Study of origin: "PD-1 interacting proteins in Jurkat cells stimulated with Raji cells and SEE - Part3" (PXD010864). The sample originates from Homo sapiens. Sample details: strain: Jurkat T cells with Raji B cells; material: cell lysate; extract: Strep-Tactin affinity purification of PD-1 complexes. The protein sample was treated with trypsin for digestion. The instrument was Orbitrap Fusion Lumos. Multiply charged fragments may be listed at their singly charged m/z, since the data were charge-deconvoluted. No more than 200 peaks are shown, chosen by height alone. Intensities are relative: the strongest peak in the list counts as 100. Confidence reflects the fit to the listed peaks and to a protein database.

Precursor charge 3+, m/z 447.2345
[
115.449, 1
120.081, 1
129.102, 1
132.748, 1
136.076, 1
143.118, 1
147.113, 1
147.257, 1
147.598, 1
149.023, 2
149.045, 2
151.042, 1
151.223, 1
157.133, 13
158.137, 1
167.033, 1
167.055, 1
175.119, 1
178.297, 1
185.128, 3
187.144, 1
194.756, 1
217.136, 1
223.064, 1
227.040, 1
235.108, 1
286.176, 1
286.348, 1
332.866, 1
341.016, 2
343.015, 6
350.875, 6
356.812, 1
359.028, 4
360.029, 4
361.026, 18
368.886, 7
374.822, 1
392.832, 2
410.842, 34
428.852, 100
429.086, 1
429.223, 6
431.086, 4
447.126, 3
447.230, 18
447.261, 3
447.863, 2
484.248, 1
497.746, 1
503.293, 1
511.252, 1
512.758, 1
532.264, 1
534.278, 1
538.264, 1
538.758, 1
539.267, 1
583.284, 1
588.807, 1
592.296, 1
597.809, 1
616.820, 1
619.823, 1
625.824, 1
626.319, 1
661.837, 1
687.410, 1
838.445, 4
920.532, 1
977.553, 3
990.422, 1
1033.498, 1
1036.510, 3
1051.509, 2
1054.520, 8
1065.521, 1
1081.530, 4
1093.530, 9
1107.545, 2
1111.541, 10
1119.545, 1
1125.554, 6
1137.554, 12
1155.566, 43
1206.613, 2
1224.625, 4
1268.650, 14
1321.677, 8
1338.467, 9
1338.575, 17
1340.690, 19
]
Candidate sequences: none found